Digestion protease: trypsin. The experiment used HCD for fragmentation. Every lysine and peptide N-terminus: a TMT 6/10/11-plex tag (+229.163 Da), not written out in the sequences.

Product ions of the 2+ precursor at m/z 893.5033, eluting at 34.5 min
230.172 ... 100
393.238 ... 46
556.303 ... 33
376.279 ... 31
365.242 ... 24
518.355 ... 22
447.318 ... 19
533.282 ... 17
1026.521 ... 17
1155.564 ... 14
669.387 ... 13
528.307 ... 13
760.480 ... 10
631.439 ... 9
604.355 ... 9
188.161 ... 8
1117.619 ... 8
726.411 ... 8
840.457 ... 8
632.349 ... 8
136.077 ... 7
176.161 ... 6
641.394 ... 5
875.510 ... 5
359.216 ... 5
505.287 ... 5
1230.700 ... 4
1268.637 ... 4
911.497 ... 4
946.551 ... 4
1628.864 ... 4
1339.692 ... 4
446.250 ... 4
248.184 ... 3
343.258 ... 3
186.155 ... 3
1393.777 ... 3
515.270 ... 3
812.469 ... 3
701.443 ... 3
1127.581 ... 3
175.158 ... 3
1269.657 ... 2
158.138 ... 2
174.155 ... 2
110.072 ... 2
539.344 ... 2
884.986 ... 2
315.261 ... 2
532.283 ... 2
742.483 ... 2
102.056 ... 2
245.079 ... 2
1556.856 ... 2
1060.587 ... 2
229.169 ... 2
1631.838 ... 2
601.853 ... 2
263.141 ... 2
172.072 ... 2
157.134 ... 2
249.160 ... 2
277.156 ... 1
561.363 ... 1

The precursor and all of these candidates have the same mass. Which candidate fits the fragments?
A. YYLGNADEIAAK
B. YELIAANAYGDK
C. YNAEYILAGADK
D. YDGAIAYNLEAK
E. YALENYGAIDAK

Option A.

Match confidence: high
Peak identities: 102.056 (Imm-E); 136.077 (Imm-Y); 172.072 (int. GN); 230.172 (tag ion); 245.079 (int. DE); 249.160 (int. YL-CO); 277.156 (int. YL); 365.242 (a1); 376.279 (y1); 393.238 (b1); 447.318 (y2); 518.355 (y3); 528.307 (a2); 556.303 (b2); 631.439 (y4); 641.394 (a3); 669.387 (b3); 726.411 (b4); 760.480 (y5); 840.457 (b5); 875.510 (y6); 884.986 (parent-NH3++); 911.497 (b6); 946.551 (y7); 1026.521 (b7); 1060.587 (y8); 1117.619 (y9); 1155.564 (b8); 1230.700 (y10); 1268.637 (b9); 1339.692 (b10); 1393.777 (y11)